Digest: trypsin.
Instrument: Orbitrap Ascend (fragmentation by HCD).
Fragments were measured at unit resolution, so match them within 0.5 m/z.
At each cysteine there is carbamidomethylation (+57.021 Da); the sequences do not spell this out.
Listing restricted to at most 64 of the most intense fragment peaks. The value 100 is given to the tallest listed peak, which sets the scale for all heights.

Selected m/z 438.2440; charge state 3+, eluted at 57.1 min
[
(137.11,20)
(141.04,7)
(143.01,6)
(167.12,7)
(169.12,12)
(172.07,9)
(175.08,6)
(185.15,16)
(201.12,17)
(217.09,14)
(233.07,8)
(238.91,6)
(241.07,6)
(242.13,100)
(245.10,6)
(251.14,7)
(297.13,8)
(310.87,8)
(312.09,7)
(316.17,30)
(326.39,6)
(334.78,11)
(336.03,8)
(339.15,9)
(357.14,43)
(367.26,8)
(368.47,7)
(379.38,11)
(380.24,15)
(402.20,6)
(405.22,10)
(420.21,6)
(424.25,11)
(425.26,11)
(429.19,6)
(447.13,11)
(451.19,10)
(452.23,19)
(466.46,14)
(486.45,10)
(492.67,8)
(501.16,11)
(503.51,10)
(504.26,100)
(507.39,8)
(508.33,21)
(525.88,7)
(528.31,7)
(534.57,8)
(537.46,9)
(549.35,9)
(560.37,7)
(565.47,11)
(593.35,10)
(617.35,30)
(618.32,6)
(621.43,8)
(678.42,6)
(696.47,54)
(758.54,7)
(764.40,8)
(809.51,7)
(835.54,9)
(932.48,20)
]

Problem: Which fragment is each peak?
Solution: 242.13 y2; 504.26 y4; 696.47 b6; 357.14 y3; 617.35 y5; 932.48 y8; 185.15 y1; 217.09 a2; 405.22 b7^2+; 549.35 b5; 835.54 y7; 339.15 y3-H2O; 764.40 y6; 525.88 y9-H2O^2+; 167.12 y1-H2O; 809.51 b7; 618.32 y5 13C; 245.10 b2; 678.42 b6-H2O

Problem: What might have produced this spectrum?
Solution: MLK[Label:13C(6)15N(2)]PAFIFDGR[Label:13C(6)15N(4)]
Confidence: 99%

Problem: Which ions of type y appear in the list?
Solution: y1, y2, y3, y4, y5, y6, y7 and y8.

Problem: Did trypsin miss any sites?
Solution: The peptide contains none.

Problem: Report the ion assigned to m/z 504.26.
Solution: At m/z 504.26: y4, corresponding to the last 4 residues (FDGR), charge 1+.